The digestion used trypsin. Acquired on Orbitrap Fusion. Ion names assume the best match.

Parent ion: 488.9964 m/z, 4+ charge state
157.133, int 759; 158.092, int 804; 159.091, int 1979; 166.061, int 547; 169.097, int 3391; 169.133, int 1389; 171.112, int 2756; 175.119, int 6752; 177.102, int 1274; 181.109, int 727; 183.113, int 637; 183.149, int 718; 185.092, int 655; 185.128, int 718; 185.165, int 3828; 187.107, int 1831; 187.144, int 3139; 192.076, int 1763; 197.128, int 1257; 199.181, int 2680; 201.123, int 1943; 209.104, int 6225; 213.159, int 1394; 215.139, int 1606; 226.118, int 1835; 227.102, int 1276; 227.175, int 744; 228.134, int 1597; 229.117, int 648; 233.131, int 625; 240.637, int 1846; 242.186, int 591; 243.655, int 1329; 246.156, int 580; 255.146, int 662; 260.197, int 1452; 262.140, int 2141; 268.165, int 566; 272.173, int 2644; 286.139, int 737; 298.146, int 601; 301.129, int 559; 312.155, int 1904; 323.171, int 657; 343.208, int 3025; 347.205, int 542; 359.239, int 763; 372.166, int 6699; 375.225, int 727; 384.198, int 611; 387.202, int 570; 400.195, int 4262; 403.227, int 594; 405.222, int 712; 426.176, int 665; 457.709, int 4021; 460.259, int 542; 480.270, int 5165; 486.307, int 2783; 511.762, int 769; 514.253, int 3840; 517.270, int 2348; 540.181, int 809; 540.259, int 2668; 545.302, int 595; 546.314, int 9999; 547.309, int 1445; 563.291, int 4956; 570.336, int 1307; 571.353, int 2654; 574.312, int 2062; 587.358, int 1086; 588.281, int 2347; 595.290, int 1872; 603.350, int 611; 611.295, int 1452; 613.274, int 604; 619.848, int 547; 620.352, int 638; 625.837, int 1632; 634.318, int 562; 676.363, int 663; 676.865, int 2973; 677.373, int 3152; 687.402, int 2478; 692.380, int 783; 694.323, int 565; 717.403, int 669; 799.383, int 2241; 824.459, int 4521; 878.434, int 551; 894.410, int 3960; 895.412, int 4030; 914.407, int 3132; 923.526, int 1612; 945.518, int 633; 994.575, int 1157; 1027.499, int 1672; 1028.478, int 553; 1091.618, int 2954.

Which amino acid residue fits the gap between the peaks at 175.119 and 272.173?
Here the gap is 97.054, a match for proline (P) with its residue mass of 97.053.

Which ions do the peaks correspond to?
175.12	y1
272.17	y2
343.21	y3
480.27	y4
240.64	y4²⁺
595.29	y5
298.15	y5²⁺
799.38	y7
400.20	y7²⁺
914.41	y8
457.71	y8²⁺
1027.50	y9
514.25	y9²⁺
209.10	b2
372.17	b3
540.26	b5
611.30	b6
158.09	y1-NH3
255.15	y2-NH3
694.32	b7-H2O
181.11	a2
286.14	internal LDG

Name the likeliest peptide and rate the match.
AHYPAATTLLDGFDHAPR (99%)

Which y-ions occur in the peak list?
y1, y2, y3, y4, y5, y7, y8 and y9.

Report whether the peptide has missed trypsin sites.
Missed sites: 0.

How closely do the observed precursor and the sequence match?
The computed m/z is 488.9958; the error is therefore +1.2 ppm.

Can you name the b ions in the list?
b2, b3, b5 and b6.